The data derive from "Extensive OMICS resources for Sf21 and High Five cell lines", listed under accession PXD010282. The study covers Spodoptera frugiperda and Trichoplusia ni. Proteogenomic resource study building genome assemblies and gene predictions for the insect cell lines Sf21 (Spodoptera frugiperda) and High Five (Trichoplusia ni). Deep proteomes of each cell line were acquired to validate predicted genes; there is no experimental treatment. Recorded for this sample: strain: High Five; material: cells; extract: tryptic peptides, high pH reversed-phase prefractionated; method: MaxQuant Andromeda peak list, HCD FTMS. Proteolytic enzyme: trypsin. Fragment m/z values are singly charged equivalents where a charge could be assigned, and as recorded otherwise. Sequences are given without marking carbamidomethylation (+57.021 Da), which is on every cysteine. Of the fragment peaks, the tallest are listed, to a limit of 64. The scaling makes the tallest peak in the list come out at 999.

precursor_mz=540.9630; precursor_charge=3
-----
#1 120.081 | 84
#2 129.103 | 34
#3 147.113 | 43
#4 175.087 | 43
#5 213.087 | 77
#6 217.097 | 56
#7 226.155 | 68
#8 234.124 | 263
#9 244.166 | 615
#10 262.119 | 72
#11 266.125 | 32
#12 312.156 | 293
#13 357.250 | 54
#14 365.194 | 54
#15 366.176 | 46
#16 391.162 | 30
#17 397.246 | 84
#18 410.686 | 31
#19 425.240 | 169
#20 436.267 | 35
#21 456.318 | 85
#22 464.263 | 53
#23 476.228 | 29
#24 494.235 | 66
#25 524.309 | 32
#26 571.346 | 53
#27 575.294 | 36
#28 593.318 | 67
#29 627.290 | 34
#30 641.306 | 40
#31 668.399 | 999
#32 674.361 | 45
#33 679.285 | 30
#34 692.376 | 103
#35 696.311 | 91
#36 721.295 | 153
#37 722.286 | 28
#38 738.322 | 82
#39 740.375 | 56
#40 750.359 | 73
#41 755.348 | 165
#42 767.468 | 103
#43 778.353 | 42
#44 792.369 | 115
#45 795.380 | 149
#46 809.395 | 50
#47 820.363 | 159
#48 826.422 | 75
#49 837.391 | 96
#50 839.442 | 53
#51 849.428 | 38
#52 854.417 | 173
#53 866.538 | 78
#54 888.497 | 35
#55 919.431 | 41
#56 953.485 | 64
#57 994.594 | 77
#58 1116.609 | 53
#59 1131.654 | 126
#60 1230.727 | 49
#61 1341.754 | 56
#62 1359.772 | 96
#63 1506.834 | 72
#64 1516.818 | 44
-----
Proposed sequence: NFEVHQVVPDVIPK
Confidence: 99%
Modified residues: none; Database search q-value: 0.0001; From protein: Protein D2-like isoform X1 (LOC113503210, A0A7E5WJL8)
Fragment assignments: 120.081 -> immonium F; 129.103 -> y1-H2O; 147.113 -> y1; 213.087 -> int(PD); 226.155 -> y2-H2O; 234.124 -> a2; 244.166 -> y2; 262.119 -> b2; 266.125 -> int(HQ); 312.156 -> int(VPD); 357.250 -> y3; 365.194 -> int(VHQ); 366.176 -> int(EVH); 391.162 -> b3; 425.240 -> int(PDVI); 456.318 -> y4; 464.263 -> int(VHQV); 494.235 -> int(EVHQ); 571.346 -> y5; 627.290 -> b5; 668.399 -> y6; 738.322 -> b6-NH3; 755.348 -> b6; 767.468 -> y7; 826.422 -> a7; 837.391 -> b7-NH3; 854.417 -> b7; 866.538 -> y8; 953.485 -> b8; 994.594 -> y9; 1131.654 -> y10; 1230.727 -> y11; 1341.754 -> y12-H2O; 1359.772 -> y12; 1506.834 -> y13